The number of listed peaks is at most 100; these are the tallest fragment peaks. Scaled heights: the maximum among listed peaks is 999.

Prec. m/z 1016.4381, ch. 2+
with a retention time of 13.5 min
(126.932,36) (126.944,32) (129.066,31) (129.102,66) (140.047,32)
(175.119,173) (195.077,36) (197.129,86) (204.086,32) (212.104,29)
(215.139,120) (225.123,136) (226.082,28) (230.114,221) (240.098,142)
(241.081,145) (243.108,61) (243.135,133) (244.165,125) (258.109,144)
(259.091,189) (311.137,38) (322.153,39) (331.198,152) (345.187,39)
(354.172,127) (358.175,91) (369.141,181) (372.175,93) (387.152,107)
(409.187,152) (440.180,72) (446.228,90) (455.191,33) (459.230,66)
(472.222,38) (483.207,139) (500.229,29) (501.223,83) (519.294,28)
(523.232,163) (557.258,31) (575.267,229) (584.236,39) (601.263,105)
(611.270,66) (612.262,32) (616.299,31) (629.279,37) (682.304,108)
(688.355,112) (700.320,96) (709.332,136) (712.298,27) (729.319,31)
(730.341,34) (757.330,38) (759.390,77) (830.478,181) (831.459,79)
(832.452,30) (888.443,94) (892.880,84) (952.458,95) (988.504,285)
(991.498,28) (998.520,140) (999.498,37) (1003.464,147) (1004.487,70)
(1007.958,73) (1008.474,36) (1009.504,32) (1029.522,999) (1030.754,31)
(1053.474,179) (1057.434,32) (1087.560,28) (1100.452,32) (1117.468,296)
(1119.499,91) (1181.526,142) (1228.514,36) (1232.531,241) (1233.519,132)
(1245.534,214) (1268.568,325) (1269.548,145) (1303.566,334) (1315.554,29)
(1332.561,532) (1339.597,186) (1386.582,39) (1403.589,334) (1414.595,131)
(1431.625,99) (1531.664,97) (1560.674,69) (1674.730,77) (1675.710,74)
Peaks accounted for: 129.102 is y1-H2O | 212.104 is b2-H2O | 230.114 is b2 | 244.165 is y2 | 331.198 is y3 | 358.175 is b3 | 446.228 is y4 | 455.191 is b4-NH3 | 472.222 is b4 | 557.258 is y5-H2O | 575.267 is y5 | 584.236 is b5-NH3 | 601.263 is b5 | 688.355 is y6 | 712.298 is b6-NH3 | 729.319 is b6 | 759.390 is y7 | 888.443 is y8 | 892.880 is y16-H2O++ | 1003.464 is y9 | 1232.531 is y11 | 1303.566 is y12 | 1414.595 is y13-NH3 | 1431.625 is y13 | 1560.674 is y14 | 1674.730 is y15
First choice: TQQNEQANDDEAIEDSPK
Confidence in the match: very high
Chemical formula: C80H126N24O38
Calculated monoisotopic mass: 2030.8665 Da
Intensity explained: 24%
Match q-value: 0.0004
Species: Stylophora pistillata
Neutral mass: 2030.862 Da

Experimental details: The proteins had been digested by trypsin. The method of fragmentation was HCD.